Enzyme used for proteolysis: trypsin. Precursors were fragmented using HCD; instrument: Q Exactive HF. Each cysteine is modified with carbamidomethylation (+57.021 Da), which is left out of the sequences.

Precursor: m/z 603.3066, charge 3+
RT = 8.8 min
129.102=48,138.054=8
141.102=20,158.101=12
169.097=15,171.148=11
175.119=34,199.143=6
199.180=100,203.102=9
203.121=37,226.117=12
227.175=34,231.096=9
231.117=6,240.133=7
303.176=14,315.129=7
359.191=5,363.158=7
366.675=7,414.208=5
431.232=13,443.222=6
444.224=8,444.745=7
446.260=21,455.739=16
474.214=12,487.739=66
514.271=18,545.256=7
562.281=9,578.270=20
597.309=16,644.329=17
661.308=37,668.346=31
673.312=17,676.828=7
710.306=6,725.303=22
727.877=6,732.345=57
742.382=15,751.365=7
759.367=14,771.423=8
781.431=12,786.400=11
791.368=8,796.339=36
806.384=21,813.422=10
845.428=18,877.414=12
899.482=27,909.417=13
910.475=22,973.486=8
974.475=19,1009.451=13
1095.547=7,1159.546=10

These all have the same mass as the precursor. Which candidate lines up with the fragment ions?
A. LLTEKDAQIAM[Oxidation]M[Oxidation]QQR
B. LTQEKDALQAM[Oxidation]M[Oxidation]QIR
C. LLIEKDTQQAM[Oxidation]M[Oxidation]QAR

Candidate A: LLTEKDAQIAM[Oxidation]M[Oxidation]QQR.

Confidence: 0.99
Annotation: 175.119 [y_1] | 303.176 [y_2] | 431.232 [y_3] | 578.270 [y_4] | 725.303 [y_5] | 363.158 [y_5++] | 796.339 [y_6] | 909.417 [y_7] | 791.368 [y_13++] | 227.175 [b_2] | 771.423 [b_7] | 899.482 [b_8] | 414.208 [y_3-NH3] | 514.271 [y_4-CH4SO] | 661.308 [y_5-CH4SO] | 732.345 [y_6-CH4SO] | 845.428 [y_7-CH4SO] | 973.486 [y_8-CH4SO] | 1159.546 [y_10-CH4SO] | 759.367 [y_13-CH4SO++] | 199.180 [a_2] | 597.309 [prec-H2O+++] | 315.129 [internal DAQ] | 359.191 [internal TEK] | 443.222 [internal KDAQ]